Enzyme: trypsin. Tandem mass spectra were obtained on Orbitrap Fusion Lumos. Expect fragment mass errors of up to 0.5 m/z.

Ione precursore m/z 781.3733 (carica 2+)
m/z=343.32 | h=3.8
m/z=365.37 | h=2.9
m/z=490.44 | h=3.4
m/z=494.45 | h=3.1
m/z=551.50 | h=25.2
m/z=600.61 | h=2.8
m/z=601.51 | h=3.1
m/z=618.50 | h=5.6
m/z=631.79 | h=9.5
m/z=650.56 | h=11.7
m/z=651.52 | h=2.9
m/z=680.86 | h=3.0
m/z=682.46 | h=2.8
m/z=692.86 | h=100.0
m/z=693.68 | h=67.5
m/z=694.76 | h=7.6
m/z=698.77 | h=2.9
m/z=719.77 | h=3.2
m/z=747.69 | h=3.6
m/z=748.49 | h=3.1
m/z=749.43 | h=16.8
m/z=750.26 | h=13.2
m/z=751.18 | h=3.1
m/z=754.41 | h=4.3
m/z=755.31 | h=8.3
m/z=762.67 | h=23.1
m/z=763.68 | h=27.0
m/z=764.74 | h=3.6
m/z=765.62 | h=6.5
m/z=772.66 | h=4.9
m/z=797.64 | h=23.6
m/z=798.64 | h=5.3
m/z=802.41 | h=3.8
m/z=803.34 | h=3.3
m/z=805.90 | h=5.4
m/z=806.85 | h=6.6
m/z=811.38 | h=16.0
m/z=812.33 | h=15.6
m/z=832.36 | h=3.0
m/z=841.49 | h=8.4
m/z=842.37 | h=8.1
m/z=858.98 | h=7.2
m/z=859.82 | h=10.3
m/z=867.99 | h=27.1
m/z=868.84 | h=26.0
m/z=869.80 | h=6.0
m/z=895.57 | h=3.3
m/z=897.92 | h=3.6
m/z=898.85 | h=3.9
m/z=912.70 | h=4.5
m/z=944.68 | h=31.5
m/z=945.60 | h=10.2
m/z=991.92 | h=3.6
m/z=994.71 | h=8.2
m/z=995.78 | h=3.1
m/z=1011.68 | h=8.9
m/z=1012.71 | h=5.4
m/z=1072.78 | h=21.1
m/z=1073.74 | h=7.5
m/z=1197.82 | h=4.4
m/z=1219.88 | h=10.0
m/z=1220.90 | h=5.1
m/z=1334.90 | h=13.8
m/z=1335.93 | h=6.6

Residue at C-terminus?
Lysine (K)

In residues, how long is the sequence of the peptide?
Residues: 13.

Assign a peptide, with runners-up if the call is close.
{"LNDFQFFVGESMK": "firm"}

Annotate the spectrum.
{"365.37": "y3", "494.45": "y4", "551.50": "y5", "650.56": "y6", "797.64": "y7", "944.68": "y8", "1072.78": "y9", "1219.88": "y10", "1334.90": "y11", "343.32": "b3", "490.44": "b4", "618.50": "b5", "765.62": "b6", "912.70": "b7", "1011.68": "b8", "1197.82": "b10", "600.61": "b5-H2O", "601.51": "b5-NH3", "747.69": "b6-H2O", "895.57": "b7-NH3", "994.71": "b8-NH3", "772.66": "prec-H2O++", "651.52": "y6 iso1", "798.64": "y7 iso1", "945.60": "y8 iso1", "995.78": "b8-NH3 iso1", "1012.71": "b8 iso1", "1073.74": "y9 iso1", "1220.90": "y10 iso1", "1335.93": "y11 iso1"}